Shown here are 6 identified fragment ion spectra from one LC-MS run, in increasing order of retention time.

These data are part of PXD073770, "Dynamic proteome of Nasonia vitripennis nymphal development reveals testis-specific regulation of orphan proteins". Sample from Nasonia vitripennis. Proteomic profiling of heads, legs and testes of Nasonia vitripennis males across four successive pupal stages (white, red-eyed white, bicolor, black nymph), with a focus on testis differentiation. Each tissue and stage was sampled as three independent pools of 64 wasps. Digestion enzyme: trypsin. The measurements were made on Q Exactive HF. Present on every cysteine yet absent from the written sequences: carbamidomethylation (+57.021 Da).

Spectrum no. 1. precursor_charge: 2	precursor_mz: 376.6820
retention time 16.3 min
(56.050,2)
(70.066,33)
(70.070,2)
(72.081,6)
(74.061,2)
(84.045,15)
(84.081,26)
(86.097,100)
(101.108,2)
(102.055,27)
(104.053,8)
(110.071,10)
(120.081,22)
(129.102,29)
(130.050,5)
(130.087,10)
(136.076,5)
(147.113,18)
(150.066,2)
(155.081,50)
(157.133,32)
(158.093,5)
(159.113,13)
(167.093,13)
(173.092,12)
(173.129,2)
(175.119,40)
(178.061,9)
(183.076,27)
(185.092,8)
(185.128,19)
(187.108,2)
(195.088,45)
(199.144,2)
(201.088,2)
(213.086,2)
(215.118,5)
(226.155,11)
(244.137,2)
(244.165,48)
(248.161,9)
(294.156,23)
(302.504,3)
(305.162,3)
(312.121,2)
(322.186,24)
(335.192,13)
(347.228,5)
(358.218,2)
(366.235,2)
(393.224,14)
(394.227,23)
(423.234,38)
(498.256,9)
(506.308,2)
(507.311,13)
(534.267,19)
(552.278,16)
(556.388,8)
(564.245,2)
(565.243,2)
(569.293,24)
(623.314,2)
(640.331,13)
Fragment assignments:
immonium E-H2O	84.045
immonium K-NH3	84.081
immonium K	101.108
a1	102.055
immonium F	120.081
y1-H2O	129.102
y1-NH3	130.087
y1	147.113
a2	173.092
b2-H2O	183.076
y2-NH3	187.108
b2	201.088
y6-H2O	534.267
y6	552.278
y7	623.314
Hits:
1. EAGGSFGK [90%]
Precursor mass error: -0.8 ppm
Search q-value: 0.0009
Source protein: Regulatory protein zeste (A0A7M7TA91)
Neutral mass: 751.349 Da
Apparently also in the isolation window: LAAYSTK (2+, m/z 377.21): b2 185.128, y2 248.161, y3 335.192, y4 498.256, y5 569.293, y6 640.331

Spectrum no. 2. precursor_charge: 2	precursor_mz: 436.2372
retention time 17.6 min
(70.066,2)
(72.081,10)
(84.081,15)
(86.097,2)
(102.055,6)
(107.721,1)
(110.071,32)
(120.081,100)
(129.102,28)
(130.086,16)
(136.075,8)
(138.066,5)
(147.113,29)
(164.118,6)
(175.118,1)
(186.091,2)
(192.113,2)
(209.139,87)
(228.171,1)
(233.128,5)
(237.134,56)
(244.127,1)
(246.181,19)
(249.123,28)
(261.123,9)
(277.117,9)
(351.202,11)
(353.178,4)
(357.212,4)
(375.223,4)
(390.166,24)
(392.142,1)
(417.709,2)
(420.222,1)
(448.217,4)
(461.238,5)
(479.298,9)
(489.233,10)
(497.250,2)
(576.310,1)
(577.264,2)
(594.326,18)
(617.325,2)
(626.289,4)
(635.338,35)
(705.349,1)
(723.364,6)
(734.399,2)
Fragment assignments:
immonium P	70.066
immonium V	72.081
immonium K-NH3	84.081
immonium E	102.055
immonium H	110.071
y1-H2O	129.102
y1-NH3	130.086
immonium Y	136.075
y1	147.113
a2	209.139
y2-H2O	228.171
PY-CO internal	233.128
b2	237.134
y2	246.181
PY internal	261.123
y3-H2O	357.212
y3	375.223
PYE internal	390.166
VPYE internal	489.233
b4	497.250
y5-H2O	617.325
b5	626.289
y5	635.338
Hits:
1. HVPYEVK [99%]
Precursor mass error: -0.1 ppm
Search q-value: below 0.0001
Source protein: Uncharacterized protein (100122712, A0A7M6W8H2)
Neutral mass: 870.460 Da
Apparently also in the isolation window: FEDKGFK (2+, m/z 435.72): b2 277.117, y3 351.202, b3 392.142, y4 479.298, b5 577.264, y5 594.326, y6 723.364

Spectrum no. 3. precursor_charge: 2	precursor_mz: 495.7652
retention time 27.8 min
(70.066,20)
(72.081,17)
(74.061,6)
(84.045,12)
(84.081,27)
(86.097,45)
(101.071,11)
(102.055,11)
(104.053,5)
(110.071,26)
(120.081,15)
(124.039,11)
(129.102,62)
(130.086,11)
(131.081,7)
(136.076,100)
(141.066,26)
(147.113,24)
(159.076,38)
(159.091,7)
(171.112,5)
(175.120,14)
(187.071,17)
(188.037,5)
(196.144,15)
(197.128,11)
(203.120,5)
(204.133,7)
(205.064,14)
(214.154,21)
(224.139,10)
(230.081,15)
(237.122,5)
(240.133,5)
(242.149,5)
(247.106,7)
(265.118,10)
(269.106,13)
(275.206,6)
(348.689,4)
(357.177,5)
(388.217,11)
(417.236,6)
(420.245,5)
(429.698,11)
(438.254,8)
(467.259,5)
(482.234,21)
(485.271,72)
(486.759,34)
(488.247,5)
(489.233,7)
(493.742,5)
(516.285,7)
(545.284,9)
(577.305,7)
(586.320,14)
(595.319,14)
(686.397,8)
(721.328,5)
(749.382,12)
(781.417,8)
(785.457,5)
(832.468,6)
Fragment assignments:
immonium P	70.066
immonium T	74.061
immonium Q-NH3	84.045
immonium K-NH3	84.081
immonium L/I	86.097
a1	101.071
y1-H2O	129.102
y1-NH3	130.086
immonium Y	136.076
y1	147.113
y2	204.133
a2	214.154
b2-H2O	224.139
YT-CO internal	237.122
b2	242.149
YT-H2O internal	247.106
YT internal	265.118
y4	388.217
y5-H2O	467.259
y5	485.271
precursor-H2O²⁺	486.759
b4-H2O	488.247
b4-NH3	489.233
y6	586.320
y7	749.382
Hits:
1. QLYTPPSGK [99%]
Precursor mass error: -2.4 ppm
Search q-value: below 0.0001
Source protein: Apoptosis inhibitor 5 (A0A7M7Q944)
Neutral mass: 989.516 Da

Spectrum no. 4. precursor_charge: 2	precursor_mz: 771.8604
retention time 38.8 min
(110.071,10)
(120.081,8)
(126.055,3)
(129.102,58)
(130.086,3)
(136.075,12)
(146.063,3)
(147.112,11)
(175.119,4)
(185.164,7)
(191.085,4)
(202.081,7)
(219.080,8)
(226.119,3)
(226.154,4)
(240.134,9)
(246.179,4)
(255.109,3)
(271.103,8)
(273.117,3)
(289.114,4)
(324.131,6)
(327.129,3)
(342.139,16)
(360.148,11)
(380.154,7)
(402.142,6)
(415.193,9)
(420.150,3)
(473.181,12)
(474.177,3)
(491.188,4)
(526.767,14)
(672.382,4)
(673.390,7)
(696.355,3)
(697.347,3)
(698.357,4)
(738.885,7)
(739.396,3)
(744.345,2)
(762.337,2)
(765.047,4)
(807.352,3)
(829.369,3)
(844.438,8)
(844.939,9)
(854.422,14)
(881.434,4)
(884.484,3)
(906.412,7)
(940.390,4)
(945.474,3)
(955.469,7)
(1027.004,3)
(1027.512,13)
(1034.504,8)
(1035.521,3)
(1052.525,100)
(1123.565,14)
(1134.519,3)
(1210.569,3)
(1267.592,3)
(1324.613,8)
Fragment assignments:
immonium F	120.081
y1-H2O	129.102
y1-NH3	130.086
y1	147.112
a2	191.085
SGG internal	202.081
b2	219.080
y2	246.179
GGSA internal	273.117
SGGS internal	289.114
b5-H2O	402.142
b5	420.150
b6-H2O	473.181
b6	491.188
y10²⁺	526.767
y6	696.355
y15-H2O²⁺	697.347
y8	854.422
y9	955.469
y10-H2O	1034.504
y10	1052.525
y11	1123.565
y13	1267.592
y14	1324.613
Hits:
1. MSGGSAPTGTSSFEVK [99%]
Precursor mass error: +2.0 ppm
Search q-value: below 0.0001
Neutral mass: 1541.706 Da

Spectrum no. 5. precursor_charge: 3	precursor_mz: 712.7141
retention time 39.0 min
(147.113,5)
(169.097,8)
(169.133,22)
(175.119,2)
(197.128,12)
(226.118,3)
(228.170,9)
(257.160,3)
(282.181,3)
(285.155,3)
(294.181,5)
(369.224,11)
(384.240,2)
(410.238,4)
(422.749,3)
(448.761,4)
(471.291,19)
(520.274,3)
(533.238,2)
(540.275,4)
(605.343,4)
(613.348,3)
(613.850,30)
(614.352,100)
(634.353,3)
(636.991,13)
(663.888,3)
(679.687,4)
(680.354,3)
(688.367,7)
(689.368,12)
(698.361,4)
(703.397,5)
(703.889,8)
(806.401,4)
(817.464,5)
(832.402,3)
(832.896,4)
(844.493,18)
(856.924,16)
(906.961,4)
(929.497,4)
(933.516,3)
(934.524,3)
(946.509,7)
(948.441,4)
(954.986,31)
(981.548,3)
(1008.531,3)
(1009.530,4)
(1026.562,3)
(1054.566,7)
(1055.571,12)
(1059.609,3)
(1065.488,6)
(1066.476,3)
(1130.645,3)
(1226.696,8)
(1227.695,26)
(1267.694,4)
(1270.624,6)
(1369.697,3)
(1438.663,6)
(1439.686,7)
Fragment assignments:
y1	147.113
b2	228.170
y7²⁺	422.749
y4	471.291
PVTNQ internal	540.275
y16³⁺	636.991
y17³⁺	679.687
y13²⁺	806.401
y7	844.493
y14²⁺	856.924
y16²⁺	954.986
y8	981.548
y10	1270.624
y11	1369.697
Hits:
1. VKPVTNQVECHPYLPQVK [99%]
Precursor mass error: +0.3 ppm
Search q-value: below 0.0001
Source protein: NADP-dependent oxidoreductase domain-containing protein (A0A7M6W5M5)
Neutral mass: 2135.120 Da

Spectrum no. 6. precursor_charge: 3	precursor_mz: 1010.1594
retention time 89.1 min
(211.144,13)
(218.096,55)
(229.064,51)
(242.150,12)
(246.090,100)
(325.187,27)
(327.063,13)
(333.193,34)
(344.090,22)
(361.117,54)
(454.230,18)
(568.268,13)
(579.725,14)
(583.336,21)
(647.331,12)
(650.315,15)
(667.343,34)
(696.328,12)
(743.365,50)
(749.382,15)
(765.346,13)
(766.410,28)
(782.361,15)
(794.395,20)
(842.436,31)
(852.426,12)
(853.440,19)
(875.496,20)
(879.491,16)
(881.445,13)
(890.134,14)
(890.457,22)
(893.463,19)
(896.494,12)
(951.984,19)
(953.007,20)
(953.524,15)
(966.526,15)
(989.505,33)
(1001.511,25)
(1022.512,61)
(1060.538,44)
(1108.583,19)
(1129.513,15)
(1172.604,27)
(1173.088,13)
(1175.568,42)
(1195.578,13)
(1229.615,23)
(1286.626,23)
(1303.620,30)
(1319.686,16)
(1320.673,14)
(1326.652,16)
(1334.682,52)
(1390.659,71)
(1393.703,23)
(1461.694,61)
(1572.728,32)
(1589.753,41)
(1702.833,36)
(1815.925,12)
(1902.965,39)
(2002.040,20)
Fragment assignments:
PL internal	211.144
a2	218.096
b2-NH3	229.064
LQ internal	242.150
b2	246.090
PLN internal	325.187
y2	333.193
b3-NH3	344.090
b3	361.117
PLNE internal	454.230
y4	583.336
PLNENV internal	667.343
y5	743.365
y6	842.436
y16²⁺	951.984
y7	989.505
y17²⁺	1001.511
y8	1060.538
y20²⁺	1172.604
y9	1175.568
y21²⁺	1229.615
y10	1303.620
b12	1326.652
y23²⁺	1334.682
y11	1390.659
y12	1461.694
y13-NH3	1572.728
y13	1589.753
y14	1702.833
y15	1815.925
y16	1902.965
y17	2002.040
Hits:
1. NMDPLNENVVSLLQASQDAFVCHIWK [99%]
Precursor mass error: -0.6 ppm
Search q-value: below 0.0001
Neutral mass: 3027.456 Da